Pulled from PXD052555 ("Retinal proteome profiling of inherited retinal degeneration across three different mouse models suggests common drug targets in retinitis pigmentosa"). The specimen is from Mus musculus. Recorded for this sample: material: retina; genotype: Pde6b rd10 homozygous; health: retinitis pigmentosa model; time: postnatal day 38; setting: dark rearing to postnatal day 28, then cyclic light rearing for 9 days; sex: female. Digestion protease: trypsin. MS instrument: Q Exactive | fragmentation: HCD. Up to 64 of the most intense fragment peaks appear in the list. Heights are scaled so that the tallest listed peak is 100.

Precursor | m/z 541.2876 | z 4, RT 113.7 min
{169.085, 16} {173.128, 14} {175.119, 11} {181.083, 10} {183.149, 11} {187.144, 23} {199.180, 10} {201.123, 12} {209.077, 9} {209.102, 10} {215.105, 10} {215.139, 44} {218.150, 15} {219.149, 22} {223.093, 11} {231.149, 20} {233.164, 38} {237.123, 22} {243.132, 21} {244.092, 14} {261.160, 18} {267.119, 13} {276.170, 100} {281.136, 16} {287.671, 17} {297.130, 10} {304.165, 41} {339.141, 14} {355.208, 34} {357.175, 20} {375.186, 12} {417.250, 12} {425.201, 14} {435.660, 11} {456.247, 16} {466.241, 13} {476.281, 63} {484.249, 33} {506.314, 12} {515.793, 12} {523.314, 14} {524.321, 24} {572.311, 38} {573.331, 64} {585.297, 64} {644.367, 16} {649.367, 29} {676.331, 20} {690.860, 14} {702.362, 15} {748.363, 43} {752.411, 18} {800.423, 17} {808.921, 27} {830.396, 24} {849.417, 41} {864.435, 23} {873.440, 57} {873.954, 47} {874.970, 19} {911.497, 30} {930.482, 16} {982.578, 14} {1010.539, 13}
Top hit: (+57.02)-VFLENVIRDAVTYTEHAK
Certainty: 70%
Runners-up: something else (30%)
Annotated peaks: [(218.150, "y2"), (355.208, "y3"), (484.249, "y4"), (585.297, "y5"), (748.363, "y6"), (849.417, "y7"), (425.201, "y7^2"), (702.362, "y12^2"), (808.921, "y14^2"), (873.440, "y15^2"), (304.165, "b2"), (417.250, "b3"), (572.311, "b9^2"), (201.123, "y2-17"), (466.241, "y4-18"), (864.435, "y15-18^2"), (276.170, "a2"), (209.102, "internal-HA"), (215.139, "internal-LE-28"), (233.164, "internal-FL-28"), (243.132, "internal-LE"), (244.092, "internal-EN"), (261.160, "internal-FL"), (357.175, "internal-LEN"), (456.247, "internal-LENV")]